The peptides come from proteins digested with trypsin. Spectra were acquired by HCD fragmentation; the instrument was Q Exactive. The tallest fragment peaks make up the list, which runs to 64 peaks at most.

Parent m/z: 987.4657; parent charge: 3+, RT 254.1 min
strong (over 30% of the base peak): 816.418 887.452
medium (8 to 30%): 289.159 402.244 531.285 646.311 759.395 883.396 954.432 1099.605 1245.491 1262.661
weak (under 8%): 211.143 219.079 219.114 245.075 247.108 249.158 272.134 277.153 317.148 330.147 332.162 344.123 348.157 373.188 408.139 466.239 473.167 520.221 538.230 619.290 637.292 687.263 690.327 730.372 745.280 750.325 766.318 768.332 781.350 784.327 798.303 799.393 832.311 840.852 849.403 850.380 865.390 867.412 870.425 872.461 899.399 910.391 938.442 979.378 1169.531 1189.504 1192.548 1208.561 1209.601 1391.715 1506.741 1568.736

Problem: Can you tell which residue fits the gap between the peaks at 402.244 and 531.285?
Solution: The separation is 129.041, consistent with glutamate (E) at residue mass 129.043.

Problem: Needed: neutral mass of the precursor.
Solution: 2959.375 Da, from (m/z − 1.00728) × 3.

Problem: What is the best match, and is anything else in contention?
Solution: M(ox)VTYC(cam)LVAGGTGPMDEYLVAGIDEINR
Certainty: firm, 98%

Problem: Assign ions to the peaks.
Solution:
- a2, 219.114
- internal-DE, 245.075
- b2, 247.108
- internal-YL-CO, 249.158
- y2-NH3, 272.134
- internal-YL, 277.153
- y2, 289.159
- b3-H2O, 330.147
- internal-PMD, 344.123
- b3, 348.157
- internal-C(cam)LV, 373.188
- y3, 402.244
- internal-DEY, 408.139
- internal-PMDE, 473.167
- y4, 531.285
- internal-TYC(cam)L, 538.230
- y5, 646.311
- y6, 759.395
- b6-H2O, 766.318
- b6, 784.327
- y7-NH3, 799.393
- y7, 816.418
- b7-H2O, 865.390
- y8-NH3, 870.425
- b7, 883.396
- y8, 887.452
- y17-NH3^2, 938.442
- b8, 954.432
- y10, 1099.605
- b11, 1169.531
- b12-H2O, 1208.561
- y11, 1262.661
- y12, 1391.715
- y13, 1506.741

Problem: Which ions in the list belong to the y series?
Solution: y2, y3, y4, y5, y6, y7, y8, y10, y11, y12 and y13.